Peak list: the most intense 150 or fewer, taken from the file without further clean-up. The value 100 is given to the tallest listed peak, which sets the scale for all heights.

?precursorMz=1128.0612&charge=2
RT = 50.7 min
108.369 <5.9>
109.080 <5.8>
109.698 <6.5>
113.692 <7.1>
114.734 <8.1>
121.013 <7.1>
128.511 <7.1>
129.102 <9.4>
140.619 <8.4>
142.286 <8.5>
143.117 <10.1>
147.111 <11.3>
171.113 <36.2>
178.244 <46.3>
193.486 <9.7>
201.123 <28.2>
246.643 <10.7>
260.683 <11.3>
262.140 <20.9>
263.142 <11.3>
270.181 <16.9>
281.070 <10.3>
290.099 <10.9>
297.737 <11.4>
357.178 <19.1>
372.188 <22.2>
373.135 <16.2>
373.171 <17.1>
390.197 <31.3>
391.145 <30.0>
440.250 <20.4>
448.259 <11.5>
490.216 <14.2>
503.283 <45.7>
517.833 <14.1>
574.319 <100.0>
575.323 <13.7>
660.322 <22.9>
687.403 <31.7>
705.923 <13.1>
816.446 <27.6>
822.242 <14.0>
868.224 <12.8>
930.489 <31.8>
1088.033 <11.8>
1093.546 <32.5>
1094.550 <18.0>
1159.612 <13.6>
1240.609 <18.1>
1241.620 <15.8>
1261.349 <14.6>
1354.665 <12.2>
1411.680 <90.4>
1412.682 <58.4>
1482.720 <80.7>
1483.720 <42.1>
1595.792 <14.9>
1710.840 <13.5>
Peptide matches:
- GIVTSSDIAGNFYNEIALQDK, probability 0.99
Chemical formula: C99H155N25O35
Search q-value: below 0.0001
Measured neutral mass: 2254.108 Da
Labelled peaks: y_5+ 574.319; y_12+ 1411.680; y_13+ 1482.720; y_12+ iso1 1412.682; y_4+ 503.283; y_13+ iso1 1483.720; b_2+ 171.113; y_9+ 1093.546; y_8+ 930.489; y_6+ 687.403; y_3+ 390.197; internal TSSD 391.145; internal VT 201.123; y_7+ 816.446; b_7+ 660.322; y_3-H2O+ 372.188; y_2+ 262.140; b_5-H2O+ 440.250; internal NEI 357.178; y_10+ 1240.609; y_9+ iso1 1094.550; y_3-NH3+ 373.171; b_3+ 270.181; y_10+ iso1 1241.620; y_14+ 1595.792; y_5+ iso1 575.323; y_15+ 1710.840; y_11+ 1354.665; y_1+ 147.111; internal SSD 290.099; a_2+ 143.117; y_1-H2O+ 129.102

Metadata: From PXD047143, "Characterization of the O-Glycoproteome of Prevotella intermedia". Taxonomy: Prevotella intermedia ATCC 25611 = DSM 20706. Proteins were cut into peptides with trypsin. Instrument | Orbitrap Fusion Lumos.